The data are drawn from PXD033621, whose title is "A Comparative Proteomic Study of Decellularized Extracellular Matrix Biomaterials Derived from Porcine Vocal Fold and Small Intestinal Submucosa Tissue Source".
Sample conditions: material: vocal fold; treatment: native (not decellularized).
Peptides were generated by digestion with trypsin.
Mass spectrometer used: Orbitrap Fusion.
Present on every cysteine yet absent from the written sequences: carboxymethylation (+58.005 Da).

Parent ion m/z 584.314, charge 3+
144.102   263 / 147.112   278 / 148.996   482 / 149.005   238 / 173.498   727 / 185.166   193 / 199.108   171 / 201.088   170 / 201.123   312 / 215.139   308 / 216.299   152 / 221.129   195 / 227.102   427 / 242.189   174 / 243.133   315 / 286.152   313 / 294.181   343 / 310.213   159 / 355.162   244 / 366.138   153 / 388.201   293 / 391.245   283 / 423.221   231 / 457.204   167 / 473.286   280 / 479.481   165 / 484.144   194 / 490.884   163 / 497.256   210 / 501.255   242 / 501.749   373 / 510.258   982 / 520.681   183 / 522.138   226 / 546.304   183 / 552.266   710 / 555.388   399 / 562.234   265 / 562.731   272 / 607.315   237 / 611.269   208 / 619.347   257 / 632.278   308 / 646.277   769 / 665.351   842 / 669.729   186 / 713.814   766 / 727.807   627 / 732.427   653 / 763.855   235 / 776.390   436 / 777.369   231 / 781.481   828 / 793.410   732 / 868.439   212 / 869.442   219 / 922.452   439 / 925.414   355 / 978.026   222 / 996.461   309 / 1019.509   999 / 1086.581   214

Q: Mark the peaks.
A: 147.112: y1+ +K | 294.181: y2+ +F | 423.221: y3+ +E | 552.266: y4+ +E | 665.351: y5+ +I | 793.410: y6+ +Q | 922.452: y7+ +E | 1019.509: y8+ +P | 510.258: y8++ | 242.189: b2+ +IK | 732.427: b6+ | 1086.581: b9+ +PEQ | 776.390: y6-NH3+ | 388.201: y6-H2O++ | 501.255: y8-H2O++ | 501.749: y8-NH3++ | 355.162: internal PEQ

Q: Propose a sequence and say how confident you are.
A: {"IKIEFTPEQIEEFK": 0.99}

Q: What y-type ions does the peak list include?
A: y1, y2, y3, y4, y5, y6, y7 and y8.

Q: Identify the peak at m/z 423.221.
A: The ion at m/z 423.221 is y3+, corresponding to the last 3 residues (EFK), charge 1+.